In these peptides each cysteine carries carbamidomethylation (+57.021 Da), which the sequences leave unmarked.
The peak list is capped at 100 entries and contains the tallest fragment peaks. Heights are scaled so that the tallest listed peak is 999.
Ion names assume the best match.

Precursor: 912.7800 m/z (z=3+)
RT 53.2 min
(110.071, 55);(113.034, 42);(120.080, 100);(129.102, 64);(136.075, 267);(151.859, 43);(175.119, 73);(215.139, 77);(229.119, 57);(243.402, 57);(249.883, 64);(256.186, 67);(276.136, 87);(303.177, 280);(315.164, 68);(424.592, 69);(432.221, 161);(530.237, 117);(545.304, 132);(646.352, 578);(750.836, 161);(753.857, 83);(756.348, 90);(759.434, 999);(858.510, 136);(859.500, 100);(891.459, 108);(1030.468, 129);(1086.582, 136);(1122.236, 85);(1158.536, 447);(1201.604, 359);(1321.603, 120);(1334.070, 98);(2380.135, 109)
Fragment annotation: 110.071 -> imm. H; 120.080 -> imm. F; 136.075 -> imm. Y; 175.119 -> y1; 215.139 -> internal TL; 229.119 -> internal LD; 276.136 -> internal QF; 303.177 -> y2; 315.164 -> y5-NH3++; 432.221 -> y3; 530.237 -> b5; 545.304 -> y4; 646.352 -> y5; 759.434 -> y6; 858.510 -> y7; 1030.468 -> b9; 1086.582 -> y9; 1158.536 -> b10; 1201.604 -> y10; 1321.603 -> b11
Peptide candidates: {"SASFHPQQFQYTLDNNVLTLEQR": "confident"}
Modified residues: none
Calculated mass: 2735.3303 Da
Error: -4.4 ppm
Cleavages seen: 13 of 22
From protein: Phytanoyl-CoA dioxygenase, peroxisomal (PHYH, O14832)
Species: Homo sapiens
Neutral mass: 2735.318 Da
Residues whose order the peaks leave open: S1-H5, P6-F9, T12-L13

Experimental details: The sample analysed here came from Homo sapiens. The data were collected using HCD fragmentation.